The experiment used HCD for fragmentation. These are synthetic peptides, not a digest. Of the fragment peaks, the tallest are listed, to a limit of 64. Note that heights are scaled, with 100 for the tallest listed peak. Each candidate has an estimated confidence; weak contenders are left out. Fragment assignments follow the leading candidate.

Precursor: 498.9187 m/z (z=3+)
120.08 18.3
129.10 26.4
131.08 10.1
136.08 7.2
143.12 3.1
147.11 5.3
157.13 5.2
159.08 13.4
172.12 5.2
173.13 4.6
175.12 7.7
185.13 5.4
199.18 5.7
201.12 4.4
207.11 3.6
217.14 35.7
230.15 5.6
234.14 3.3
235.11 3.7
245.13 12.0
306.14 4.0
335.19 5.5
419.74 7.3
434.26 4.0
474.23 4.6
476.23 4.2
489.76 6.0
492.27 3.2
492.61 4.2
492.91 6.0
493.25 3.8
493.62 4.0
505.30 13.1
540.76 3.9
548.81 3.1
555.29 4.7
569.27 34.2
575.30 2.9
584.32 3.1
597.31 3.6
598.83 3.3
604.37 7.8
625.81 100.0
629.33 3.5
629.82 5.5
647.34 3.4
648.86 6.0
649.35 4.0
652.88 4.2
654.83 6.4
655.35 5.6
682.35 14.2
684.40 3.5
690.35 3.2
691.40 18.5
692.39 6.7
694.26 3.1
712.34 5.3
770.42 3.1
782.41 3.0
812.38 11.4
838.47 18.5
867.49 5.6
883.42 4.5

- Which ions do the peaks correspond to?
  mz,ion
175.12,y1+ +R
474.23,y4+ +PSD
476.23,y8++
540.76,y9++ +E
569.27,y10++ +G
625.81,y11++ +L
682.35,y12++ +I
245.13,b2+ +MI
217.14,a2+
492.91,p-H2O+++
131.08,internal TG-CO
159.08,internal TG
136.08,imm Y

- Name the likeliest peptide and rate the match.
  MILGEYTGRPSDR
Estimated probability: 99%
Also possible: -

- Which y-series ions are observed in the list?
  y1, y4, y8, y9, y10, y11 and y12.

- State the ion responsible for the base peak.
  m/z 625.81: y11++, the last 11 residues (LGEYTGRPSDR), charge 2+.